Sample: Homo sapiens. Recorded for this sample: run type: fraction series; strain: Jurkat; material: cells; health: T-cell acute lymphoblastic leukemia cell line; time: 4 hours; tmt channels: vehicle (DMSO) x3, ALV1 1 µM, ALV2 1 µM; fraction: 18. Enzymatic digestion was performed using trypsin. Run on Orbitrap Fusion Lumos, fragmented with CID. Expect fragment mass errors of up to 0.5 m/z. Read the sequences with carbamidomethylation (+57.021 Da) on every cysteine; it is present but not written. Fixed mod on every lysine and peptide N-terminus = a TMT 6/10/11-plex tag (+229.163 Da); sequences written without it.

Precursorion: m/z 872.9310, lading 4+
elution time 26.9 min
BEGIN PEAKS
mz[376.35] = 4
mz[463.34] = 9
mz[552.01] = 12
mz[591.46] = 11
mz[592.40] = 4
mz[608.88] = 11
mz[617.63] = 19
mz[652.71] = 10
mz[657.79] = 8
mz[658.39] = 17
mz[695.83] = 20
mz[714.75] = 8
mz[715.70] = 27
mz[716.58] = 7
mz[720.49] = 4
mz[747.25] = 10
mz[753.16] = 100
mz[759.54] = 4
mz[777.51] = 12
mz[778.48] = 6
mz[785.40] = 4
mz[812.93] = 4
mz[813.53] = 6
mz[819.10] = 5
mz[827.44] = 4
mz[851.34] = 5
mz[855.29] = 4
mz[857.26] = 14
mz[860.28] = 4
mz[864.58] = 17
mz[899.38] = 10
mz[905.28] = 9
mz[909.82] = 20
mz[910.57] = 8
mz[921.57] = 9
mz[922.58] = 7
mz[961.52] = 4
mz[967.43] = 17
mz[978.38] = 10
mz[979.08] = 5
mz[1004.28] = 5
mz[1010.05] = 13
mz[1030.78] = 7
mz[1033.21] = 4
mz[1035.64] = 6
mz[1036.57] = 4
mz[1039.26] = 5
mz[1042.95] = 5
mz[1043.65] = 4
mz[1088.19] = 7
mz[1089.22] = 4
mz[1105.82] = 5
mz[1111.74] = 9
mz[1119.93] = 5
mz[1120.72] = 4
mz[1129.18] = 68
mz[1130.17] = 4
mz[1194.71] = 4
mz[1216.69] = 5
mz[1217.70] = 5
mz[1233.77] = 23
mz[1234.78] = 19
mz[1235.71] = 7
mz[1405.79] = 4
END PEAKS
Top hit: NNSLSKPDDSTEAHEGDPTNGSGEQSK
Confidence: high, 99%
Could also be: none
Mods: only the fixed ones
Precursor mass error: +1.2 ppm
Matched intensity: 51%
Bond coverage: 13 of 26
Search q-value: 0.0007
Order taken from the database: N1-K6, P7-D8, S10-E15, G16-D17, P18-T19
Fragment ions:
753.16  b(17)+++
715.70  b(9)++
1233.77  y(10)
909.82  b(13)++ or y(22)-H2O+++
617.63  y(10)++
1234.78  y(10) M+1
864.58  y(6)
658.39  b(4) or y(17)+++
552.01  b(6)++
777.51  y(5)
591.46  y(3)
463.34  y(2)
921.57  y(7)
1088.19  y(19)++
1030.78  y(18)++
922.58  y(7) M+1
1035.64  y(8)
778.48  y(5) M+1
1216.69  y(10)-NH3
720.49  y(4)
827.44  y(14)-H2O++
376.35  y(1)
1036.57  y(8) M+1
1405.79  y(12)
592.40  y(3) M+1